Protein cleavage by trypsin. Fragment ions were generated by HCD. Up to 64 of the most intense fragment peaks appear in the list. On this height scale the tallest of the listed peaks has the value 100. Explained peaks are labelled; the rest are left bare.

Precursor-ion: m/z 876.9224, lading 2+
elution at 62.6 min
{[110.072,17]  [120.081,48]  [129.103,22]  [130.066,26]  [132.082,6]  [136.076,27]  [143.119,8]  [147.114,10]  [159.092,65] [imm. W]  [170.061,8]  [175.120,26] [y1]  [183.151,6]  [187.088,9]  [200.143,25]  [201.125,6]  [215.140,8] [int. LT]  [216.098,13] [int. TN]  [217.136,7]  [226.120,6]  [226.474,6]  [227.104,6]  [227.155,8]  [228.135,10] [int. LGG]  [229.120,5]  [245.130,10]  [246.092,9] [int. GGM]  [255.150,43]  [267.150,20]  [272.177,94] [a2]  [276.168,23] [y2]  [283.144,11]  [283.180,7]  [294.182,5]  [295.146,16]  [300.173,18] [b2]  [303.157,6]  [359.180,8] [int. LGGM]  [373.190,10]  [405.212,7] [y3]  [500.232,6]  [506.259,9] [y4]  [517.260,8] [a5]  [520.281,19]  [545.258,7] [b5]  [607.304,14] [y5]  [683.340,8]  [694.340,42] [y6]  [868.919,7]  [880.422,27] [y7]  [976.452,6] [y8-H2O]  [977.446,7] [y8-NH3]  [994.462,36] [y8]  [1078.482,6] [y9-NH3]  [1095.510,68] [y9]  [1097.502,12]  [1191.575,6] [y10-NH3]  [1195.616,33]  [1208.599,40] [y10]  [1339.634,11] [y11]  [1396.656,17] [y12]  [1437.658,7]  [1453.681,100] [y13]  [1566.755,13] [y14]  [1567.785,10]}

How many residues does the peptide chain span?
Length: 15 residues.

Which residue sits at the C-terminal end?
Arginine, symbol R.

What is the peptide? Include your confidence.
WLGGMLTNWSTTETR
Conf.: almost certain

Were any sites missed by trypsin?
It has none.